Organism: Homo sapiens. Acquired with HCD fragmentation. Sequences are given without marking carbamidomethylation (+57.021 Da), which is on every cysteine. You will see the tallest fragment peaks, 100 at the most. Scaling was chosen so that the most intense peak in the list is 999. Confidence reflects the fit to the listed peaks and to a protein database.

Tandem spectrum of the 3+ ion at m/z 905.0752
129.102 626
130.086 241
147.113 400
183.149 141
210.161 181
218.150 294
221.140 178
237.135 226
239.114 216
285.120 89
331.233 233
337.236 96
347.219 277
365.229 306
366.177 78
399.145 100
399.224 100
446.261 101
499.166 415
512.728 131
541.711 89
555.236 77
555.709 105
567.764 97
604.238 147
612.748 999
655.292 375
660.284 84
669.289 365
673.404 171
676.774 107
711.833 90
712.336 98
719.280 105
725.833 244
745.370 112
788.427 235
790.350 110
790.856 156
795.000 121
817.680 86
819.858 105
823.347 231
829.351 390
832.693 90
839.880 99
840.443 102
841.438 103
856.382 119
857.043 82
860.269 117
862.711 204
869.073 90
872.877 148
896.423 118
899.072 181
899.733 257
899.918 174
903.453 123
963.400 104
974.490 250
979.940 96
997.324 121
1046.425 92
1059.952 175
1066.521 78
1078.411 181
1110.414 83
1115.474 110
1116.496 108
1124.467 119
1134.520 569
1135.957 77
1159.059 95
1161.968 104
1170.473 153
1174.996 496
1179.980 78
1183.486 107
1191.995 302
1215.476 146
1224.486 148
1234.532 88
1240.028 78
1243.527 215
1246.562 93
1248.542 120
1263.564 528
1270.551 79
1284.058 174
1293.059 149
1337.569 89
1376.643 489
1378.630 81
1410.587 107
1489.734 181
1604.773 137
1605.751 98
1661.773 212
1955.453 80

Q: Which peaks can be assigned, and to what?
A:
147.11,y(1) +K
218.15,y(2) +A
331.23,y(3) +L
446.26,y(4) +D
673.40,y(6) +RA
788.43,y(7) +D
903.45,y(8) +D
974.49,y(9) +A
1134.52,y(10) +C
567.76,y(10)++
1263.56,y(11) +E
1376.64,y(12) +L
1489.73,y(13) +L
745.37,y(13)++
1604.77,y(14) +D
1661.77,y(15) +G
899.92,y(16)++ +H
979.94,y(17)++ +C
1059.95,y(18)++ +C
1124.47,y(19)++ +E
1175.00,y(20)++ +T
1243.53,y(21)++ +H
829.35,y(21)+++
1293.06,y(22)++ +V
365.23,b(3) +KVH
555.24,b(9)++
1224.49,b(10) +D
612.75,b(10)++
1337.57,b(11) +L
669.29,b(11)++
725.83,b(12)++ +L
790.35,b(13)++ +E
963.40,b(16)++ +CAD
1192.00,b(20)++
1248.54,b(21)++ +L
1284.06,b(22)++ +A
129.10,y(1)-H2O
130.09,y(1)-NH3
1115.47,y(19)-H2O++
1234.53,y(21)-H2O++
210.16,b(2)-H2O
347.22,b(3)-H2O
604.24,b(10)-NH3++
660.28,b(11)-H2O++
1183.49,b(20)-NH3++
1240.03,b(21)-NH3++
337.24,a(3)
899.07,p-H2O+++
237.14,int VH
239.11,int HT
399.22,int GDLL
790.86,b(13)++ 13C

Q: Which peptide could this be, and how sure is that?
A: KVHTECCHGDLLECADDRADLAK (99%)